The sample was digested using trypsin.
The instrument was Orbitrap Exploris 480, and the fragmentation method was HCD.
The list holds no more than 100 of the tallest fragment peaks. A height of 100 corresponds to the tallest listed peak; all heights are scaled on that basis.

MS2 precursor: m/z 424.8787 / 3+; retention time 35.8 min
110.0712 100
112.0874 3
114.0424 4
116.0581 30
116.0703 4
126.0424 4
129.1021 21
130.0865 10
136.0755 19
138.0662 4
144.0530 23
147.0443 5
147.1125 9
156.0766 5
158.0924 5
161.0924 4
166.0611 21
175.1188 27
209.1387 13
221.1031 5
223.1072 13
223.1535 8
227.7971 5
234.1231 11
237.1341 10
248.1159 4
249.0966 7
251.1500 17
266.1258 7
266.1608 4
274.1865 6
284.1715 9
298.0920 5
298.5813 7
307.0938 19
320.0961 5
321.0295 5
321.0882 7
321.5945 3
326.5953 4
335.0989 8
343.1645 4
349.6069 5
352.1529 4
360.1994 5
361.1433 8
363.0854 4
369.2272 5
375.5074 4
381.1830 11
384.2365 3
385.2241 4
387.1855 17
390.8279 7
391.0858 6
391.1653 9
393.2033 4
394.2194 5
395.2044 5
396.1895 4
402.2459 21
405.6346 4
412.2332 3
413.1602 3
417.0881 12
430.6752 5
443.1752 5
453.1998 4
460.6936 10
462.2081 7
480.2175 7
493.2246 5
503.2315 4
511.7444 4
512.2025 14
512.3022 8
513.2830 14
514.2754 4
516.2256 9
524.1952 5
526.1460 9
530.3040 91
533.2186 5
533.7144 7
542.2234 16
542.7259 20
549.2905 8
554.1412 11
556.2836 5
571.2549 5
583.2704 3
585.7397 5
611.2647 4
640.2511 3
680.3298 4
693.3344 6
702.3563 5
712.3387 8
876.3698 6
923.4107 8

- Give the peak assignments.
  m/z 147.1125: y1
m/z 284.1715: y2
m/z 412.2332: y3
m/z 549.2905: y4
m/z 680.3298: y5
m/z 923.4107: y7
m/z 462.2081: y7^2
m/z 511.7444: y8^2
m/z 387.1855: y9^3
m/z 251.1500: b2
m/z 129.1021: y1-H2O
m/z 130.0865: y1-NH3
m/z 266.1608: y2-H2O
m/z 394.2194: y3-H2O
m/z 395.2044: y3-NH3
m/z 503.2315: y8-NH3^2
m/z 223.1535: a2
m/z 480.2175: int. HVDQ
m/z 110.0712: imm. H

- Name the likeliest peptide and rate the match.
  IHVDQMHQHK
How sure: very strong